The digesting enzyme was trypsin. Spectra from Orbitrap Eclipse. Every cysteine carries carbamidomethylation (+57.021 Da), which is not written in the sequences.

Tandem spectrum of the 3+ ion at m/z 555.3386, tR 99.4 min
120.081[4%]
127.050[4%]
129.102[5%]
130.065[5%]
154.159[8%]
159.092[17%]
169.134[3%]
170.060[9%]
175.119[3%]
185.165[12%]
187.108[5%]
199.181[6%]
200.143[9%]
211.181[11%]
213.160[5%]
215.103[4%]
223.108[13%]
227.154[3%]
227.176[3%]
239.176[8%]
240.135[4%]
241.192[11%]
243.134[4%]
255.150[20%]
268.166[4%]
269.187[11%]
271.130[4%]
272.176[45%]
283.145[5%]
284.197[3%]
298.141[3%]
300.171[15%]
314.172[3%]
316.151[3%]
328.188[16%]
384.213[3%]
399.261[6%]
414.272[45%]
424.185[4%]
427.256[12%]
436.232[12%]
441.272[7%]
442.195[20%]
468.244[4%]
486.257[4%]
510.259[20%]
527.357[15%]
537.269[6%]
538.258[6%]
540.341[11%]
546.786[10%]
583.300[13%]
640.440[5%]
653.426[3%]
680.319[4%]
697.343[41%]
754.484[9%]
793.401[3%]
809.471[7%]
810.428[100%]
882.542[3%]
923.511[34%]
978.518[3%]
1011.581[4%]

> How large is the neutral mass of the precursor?
The neutral mass is 1662.994 Da, from (m/z − 1.00728) × 3.

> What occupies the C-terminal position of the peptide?
K, lysine.

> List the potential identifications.
IVDVLIEQNIIPGIK
Confidence: 99%

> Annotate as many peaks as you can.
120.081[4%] [unassigned]
127.050[4%] [unassigned]
129.102[5%] [y1-H2O]
130.065[5%] [unassigned]
154.159[8%] [unassigned]
159.092[17%] [unassigned]
169.134[3%] [unassigned]
170.060[9%] [unassigned]
175.119[3%] [unassigned]
185.165[12%] [a2]
187.108[5%] [unassigned]
199.181[6%] [unassigned]
200.143[9%] [unassigned]
211.181[11%] [unassigned]
213.160[5%] [b2]
215.103[4%] [unassigned]
223.108[13%] [unassigned]
227.154[3%] [unassigned]
227.176[3%] [unassigned]
239.176[8%] [unassigned]
240.135[4%] [unassigned]
241.192[11%] [unassigned]
243.134[4%] [unassigned]
255.150[20%] [unassigned]
268.166[4%] [unassigned]
269.187[11%] [unassigned]
271.130[4%] [unassigned]
272.176[45%] [unassigned]
283.145[5%] [unassigned]
284.197[3%] [unassigned]
298.141[3%] [unassigned]
300.171[15%] [unassigned]
314.172[3%] [unassigned]
316.151[3%] [unassigned]
328.188[16%] [b3]
384.213[3%] [unassigned]
399.261[6%] [a4]
414.272[45%] [y4]
424.185[4%] [unassigned]
427.256[12%] [b4]
436.232[12%] [unassigned]
441.272[7%] [unassigned]
442.195[20%] [unassigned]
468.244[4%] [unassigned]
486.257[4%] [unassigned]
510.259[20%] [unassigned]
527.357[15%] [y5]
537.269[6%] [unassigned]
538.258[6%] [unassigned]
540.341[11%] [b5]
546.786[10%] [unassigned]
583.300[13%] [unassigned]
640.440[5%] [y6]
653.426[3%] [b6]
680.319[4%] [unassigned]
697.343[41%] [unassigned]
754.484[9%] [y7]
793.401[3%] [unassigned]
809.471[7%] [unassigned]
810.428[100%] [unassigned]
882.542[3%] [y8]
923.511[34%] [unassigned]
978.518[3%] [unassigned]
1011.581[4%] [y9]
Another precursor seems to contribute: WLLNFGGFR, charge 2, m/z 555.30; its peaks: y1 175.119, b2 300.171, y4 436.232, y5 583.300, y6 697.343, y7 810.428, y8 923.511